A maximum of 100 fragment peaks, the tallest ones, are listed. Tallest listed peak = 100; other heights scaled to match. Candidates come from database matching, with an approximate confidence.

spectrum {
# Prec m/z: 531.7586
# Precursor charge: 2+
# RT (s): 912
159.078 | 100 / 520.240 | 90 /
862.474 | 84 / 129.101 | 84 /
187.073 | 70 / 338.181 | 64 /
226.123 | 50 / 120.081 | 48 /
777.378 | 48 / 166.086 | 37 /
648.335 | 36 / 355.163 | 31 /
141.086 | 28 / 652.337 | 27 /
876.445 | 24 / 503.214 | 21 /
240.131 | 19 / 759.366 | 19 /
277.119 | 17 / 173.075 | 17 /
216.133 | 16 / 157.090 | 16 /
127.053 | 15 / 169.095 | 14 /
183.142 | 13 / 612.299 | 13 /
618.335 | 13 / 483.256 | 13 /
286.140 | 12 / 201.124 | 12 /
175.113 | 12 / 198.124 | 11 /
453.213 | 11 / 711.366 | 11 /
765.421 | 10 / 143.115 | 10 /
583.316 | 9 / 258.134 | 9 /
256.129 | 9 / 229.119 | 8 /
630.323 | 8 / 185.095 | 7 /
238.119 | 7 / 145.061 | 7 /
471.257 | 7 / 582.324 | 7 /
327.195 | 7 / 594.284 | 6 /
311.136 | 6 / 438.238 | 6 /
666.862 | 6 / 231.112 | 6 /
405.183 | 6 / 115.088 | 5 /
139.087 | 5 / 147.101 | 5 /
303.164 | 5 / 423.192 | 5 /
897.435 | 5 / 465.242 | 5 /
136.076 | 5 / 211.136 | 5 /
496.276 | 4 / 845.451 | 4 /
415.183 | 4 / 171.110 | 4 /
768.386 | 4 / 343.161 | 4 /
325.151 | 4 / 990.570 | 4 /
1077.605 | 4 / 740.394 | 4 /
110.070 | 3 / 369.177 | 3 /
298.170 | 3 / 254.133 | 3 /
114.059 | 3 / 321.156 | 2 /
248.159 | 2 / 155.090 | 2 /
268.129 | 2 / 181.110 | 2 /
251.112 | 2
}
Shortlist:
  DAVEKPQEF: 0.99
Mods: none | Formula: C47H71N11O17 | Calculated monoisotopic mass: 1061.5029 Da | Error: -0.3 ppm | Intensity explained: 46% | Bonds covered: 7 of 8 | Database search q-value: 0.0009 | Protein: Apolipoprotein B-100 (APOB, P04114) | Protein positions: 2044-2052 | Peptide ends: one end was not made by the enzyme
Peak identities:
  166.086 y1
  423.192 y3
  520.240 y4
  648.335 y5
  777.378 y6
  876.445 y7
  187.073 b2
  286.140 b3
  415.183 b4
  768.386 b7
  897.435 b8
  277.119 y2-H2O
  503.214 y4-NH3
  630.323 y5-H2O
  759.366 y6-H2O
  465.242 y8-H2O²⁺
  268.129 b3-H2O
  159.078 a2
  740.394 a7
  201.124 VE-CO internal
  229.119 VE internal
  355.163 PQE internal
  483.256 EKPQ internal
  120.081 immonium F

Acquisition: The sample originates from Homo sapiens. The study tests whether human amniotic fluid glycoproteins bind the macrophage galactose-type C-type lectin (MGL, CLEC10A), a possible immunoregulatory route during pregnancy. Amniotic fluid proteins were isolated by MGL pull-down and by the GalNAc-binding lectins WFL and VVL, and identified by LC-MS/MS. MGL-isolated proteins were also separated by gel into fractions. Experimental condition: material: amniotic fluid. Protein cleavage by trypsin. Tandem mass spectra were obtained on Orbitrap Exploris 480.